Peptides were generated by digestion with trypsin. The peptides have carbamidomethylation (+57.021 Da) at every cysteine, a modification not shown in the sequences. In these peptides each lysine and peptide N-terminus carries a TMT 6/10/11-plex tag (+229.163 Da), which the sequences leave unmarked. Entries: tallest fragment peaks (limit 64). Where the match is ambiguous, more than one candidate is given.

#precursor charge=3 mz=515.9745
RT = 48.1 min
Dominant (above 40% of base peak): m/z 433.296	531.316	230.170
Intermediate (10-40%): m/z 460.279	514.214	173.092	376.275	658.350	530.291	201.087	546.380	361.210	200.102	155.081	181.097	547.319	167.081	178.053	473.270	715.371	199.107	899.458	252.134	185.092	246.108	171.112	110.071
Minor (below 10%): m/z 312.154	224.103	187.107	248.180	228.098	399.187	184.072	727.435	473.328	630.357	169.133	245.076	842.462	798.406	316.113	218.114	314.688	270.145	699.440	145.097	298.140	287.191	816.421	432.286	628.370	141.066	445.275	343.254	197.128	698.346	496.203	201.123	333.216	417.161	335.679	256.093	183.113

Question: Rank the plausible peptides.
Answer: MVAPVDGTIGK
P(correct): 99%

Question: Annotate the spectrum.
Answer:
230.170	whole tag
312.154	int(PVD)
333.216	a1
361.210	b1
376.275	y1
432.286	a2
433.296	y2
460.279	b2
531.316	b3
546.380	y3
628.370	b4
699.440	a5
727.435	b5
842.462	b6

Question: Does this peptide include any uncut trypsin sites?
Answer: The peptide contains none.

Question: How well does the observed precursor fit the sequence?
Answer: Since the calculated m/z is 515.9740, the error works out to +1.0 ppm.